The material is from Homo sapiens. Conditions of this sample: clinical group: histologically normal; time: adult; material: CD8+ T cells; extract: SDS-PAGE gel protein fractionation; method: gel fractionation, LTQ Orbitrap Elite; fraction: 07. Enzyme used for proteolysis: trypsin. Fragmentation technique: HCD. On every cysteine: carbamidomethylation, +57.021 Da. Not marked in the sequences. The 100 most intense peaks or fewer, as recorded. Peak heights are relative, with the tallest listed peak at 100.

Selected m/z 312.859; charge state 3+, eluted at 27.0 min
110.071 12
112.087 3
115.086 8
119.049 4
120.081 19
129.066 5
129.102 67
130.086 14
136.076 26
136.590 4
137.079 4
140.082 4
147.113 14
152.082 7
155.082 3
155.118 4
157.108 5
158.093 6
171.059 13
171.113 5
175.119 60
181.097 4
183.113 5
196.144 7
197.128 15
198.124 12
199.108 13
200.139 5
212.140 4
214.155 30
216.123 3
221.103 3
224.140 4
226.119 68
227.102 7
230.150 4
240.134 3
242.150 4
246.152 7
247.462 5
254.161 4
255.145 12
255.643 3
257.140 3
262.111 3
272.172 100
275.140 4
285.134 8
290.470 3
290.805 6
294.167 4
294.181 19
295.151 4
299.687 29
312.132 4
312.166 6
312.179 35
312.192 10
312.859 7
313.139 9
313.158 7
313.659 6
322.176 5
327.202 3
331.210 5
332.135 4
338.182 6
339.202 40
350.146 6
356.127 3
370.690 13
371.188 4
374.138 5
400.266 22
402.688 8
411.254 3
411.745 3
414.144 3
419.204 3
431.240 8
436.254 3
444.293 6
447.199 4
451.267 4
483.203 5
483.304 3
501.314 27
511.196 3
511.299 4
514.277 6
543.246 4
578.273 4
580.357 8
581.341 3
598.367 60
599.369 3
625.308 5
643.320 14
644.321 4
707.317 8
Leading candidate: PQIPTKPR, almost certain
Formula: C42H73N13O11
Matched intensity: 53%
Bonds covered: 6 of 7
Peaks accounted for:
175.12	y1
272.17	y2
136.59	y2(2+)
400.27	y3
501.31	y4
598.37	y5
299.69	y5(2+)
226.12	b2
339.20	b3
436.25	b4
157.11	y1-18
158.09	y1-17
254.16	y2-18
255.15	y2-17
483.30	y4-18
580.36	y5-18
581.34	y5-17
411.25	y7-18(2+)
411.75	y7-17(2+)
322.18	b3-17
198.12	a2
312.86	prec(3+)
171.11	PT-28 internal
181.10	PT-18 internal
199.11	PT internal
212.14	TK-18 internal
214.16	QI-28 internal
230.15	TK internal
242.15	QI internal
294.18	IPT-18 internal
312.19	IPT internal
327.20	PTK internal
112.09	immonium R-17
599.37	y5 M+1